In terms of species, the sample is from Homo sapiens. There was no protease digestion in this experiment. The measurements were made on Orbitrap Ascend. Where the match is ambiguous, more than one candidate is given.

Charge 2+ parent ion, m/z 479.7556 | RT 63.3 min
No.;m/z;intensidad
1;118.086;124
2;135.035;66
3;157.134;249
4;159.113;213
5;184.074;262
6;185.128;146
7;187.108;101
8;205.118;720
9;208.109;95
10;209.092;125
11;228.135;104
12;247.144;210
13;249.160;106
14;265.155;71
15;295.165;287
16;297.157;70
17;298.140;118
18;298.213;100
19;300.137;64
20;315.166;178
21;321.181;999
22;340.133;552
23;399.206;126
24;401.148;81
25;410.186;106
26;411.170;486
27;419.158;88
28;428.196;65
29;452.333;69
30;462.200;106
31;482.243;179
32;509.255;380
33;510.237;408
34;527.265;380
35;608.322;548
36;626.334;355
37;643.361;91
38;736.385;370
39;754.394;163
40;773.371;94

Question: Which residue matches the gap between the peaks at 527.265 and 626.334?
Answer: The spacing comes out at 99.069. That corresponds to valine (V), residue mass 99.068.

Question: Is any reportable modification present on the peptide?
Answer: Negative.

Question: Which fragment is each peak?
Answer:
mz,ion
118.09,y1
205.12,y2
428.20,b4
527.27,b5
626.33,b6
754.39,b7
187.11,y2-H2O
315.17,y3-H2O
208.11,b2-H2O
209.09,b2-NH3
340.13,b3-NH3
410.19,b4-H2O
411.17,b4-NH3
509.26,b5-H2O
510.24,b5-NH3
608.32,b6-H2O
736.39,b7-H2O
228.14,internal-VQ
300.14,internal-PMA
399.21,internal-PMAV

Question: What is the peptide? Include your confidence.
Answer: QPMAVVQSV - very strong